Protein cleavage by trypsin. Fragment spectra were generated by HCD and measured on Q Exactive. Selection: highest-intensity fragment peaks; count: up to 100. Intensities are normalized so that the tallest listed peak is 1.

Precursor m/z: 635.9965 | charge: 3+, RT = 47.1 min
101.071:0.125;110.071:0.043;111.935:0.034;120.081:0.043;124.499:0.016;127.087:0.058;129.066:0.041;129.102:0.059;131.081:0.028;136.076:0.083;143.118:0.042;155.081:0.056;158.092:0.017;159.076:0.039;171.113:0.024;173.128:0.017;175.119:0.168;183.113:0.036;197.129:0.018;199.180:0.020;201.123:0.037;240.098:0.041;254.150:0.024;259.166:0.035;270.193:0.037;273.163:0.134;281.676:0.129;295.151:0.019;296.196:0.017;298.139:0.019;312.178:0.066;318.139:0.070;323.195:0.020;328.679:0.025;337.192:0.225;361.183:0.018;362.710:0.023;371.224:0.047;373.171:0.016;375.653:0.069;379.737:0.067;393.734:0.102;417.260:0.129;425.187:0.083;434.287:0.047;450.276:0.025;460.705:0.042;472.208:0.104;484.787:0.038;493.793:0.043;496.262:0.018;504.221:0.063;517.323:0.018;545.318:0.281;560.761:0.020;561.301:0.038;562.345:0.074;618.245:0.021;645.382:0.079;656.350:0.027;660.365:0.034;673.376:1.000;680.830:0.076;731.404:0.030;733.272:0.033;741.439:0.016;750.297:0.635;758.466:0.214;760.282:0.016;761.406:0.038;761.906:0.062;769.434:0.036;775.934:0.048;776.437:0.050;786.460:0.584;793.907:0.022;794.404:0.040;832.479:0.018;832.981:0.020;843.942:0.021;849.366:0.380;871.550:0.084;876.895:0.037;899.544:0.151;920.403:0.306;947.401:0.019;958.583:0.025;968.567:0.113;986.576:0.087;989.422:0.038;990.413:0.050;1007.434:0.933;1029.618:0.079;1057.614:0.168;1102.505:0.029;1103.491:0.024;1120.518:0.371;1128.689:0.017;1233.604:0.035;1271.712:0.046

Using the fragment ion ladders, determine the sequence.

Precursor record: m/z 635.9965 | charge 3+ | neutral mass 1904.968 Da.

Reading the y ions from the C-terminus, with water plus a proton (19.018) as the start:
y1 175.119: +156.101 = R
y2 312.178: +137.059 = H
y3 472.208: +160.030 = C(+57.02)
y5 750.297: +278.089 = a gap that fits D + Y, or F + M, or M + M(+15.99) (order open)
y6 849.366: +99.069 = V
y7 920.403: +71.037 = A
y8 1007.434: +87.031 = S
y9 1120.518: +113.084 = L/I
y10 1233.604: +113.086 = L/I
Final y -> MH+: 672.37 = a gap of unknown composition

Start at 1.007 (a proton) and follow the b series from the N-terminus:
b2 270.193: +269.186 = a gap that fits L/I + R (order open)
b3 417.260: +147.067 = F
b4 545.318: +128.058 = Q
b5 673.376: +128.058 = Q
b6 786.460: +113.084 = L/I
b7 899.544: +113.084 = L/I
b8 986.576: +87.032 = S
b9 1057.614: +71.038 = A
b11 1271.712: +214.098 = a gap that fits D + V (order open)

The complement of y 750.297 lies 115.03 from b 1271.712: D
The complement of y 472.208 lies 163.06 from b 1271.712: Y

Together the steps give (269.186 Da)FQQLLSAVDYC(cam)HR, with each open stretch written as its mass. Any L could be I.

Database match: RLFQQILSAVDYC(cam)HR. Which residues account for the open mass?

269.186: RL, 269.185 by calculation
Whole peptide: calculated 1904.968 Da, measured 1904.968.

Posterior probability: 0.99
Explained peaks: {"Imm-Q": 101.071, "Imm-H": 110.071, "Imm-F": 120.081, "b2-NH3 2+": 127.087, "internal SA-CO": 131.081, "Imm-Y": 136.076, "internal AV-CO": 143.118, "y1-NH3": 158.092, "internal SA": 159.076, "internal AV": 171.113, "internal LS-CO": 173.128, "y1": 175.119, "internal LS-H2O": 183.113, "internal LS": 201.123, "b2": 270.193, "b4 2+": 273.163, "y2-NH3": 295.151, "y2": 312.178, "y4 2+": 318.139, "b5-NH3 2+": 328.679, "b5 2+": 337.192, "internal SAVD": 373.171, "y5 2+": 375.653, "b6 2+": 393.734, "b3": 417.260, "y6 2+": 425.187, "b7 2+": 450.276, "y7 2+": 460.705, "y3": 472.208, "b8-H2O 2+": 484.787, "b8 2+": 493.793, "y8 2+": 504.221, "a4": 517.323, "b4": 545.318, "y9 2+": 560.761, "y4-NH3": 618.245, "a5": 645.382, "b5-NH3": 656.350, "b5": 673.376, "y5-NH3": 733.272, "y5": 750.297, "a6": 758.466, "b6-NH3": 769.434, "b6": 786.460, "y6": 849.366, "a7": 871.550, "b7": 899.544, "y7": 920.403, "a8": 958.583, "b8-H2O": 968.567, "b8": 986.576, "y8-H2O": 989.422, "y8-NH3": 990.413, "y8": 1007.434, "a9": 1029.618, "b9": 1057.614, "y9-H2O": 1102.505, "y9-NH3": 1103.491, "y9": 1120.518, "y10": 1233.604, "b11": 1271.712}